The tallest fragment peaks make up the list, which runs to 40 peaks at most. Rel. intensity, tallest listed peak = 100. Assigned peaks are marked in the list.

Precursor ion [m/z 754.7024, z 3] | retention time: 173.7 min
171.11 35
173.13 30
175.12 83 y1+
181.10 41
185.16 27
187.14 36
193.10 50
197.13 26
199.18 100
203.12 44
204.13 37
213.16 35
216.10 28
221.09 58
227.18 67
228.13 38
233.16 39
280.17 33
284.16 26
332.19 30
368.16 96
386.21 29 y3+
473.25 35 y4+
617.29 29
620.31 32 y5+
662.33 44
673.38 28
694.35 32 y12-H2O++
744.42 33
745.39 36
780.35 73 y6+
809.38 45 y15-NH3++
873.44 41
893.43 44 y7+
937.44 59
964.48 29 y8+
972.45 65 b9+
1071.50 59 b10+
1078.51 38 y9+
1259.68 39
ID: HLYTLDGGDVINALC[Carbamidomethyl]FSPNR (confident, 99%)
Mods: carbamidomethylation on C15
Molecular formula: C99H152N28O31S
Intensity explained: 32%
Backbone bonds with an ion: 10 of 19
Neutral mass: 2261.085 Da

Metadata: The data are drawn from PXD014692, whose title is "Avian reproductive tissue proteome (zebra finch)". Derived from Taeniopygia guttata. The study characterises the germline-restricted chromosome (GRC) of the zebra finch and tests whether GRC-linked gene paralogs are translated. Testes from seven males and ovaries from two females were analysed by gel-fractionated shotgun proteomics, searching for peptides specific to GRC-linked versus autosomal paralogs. Experimental condition: run type: fraction series; extract: RIPA buffer protein extract, SDS-PAGE in-gel tryptic digest. The proteins were cleaved with trypsin. The measurements used Q Exactive as the mass spectrometer and HCD for fragmentation.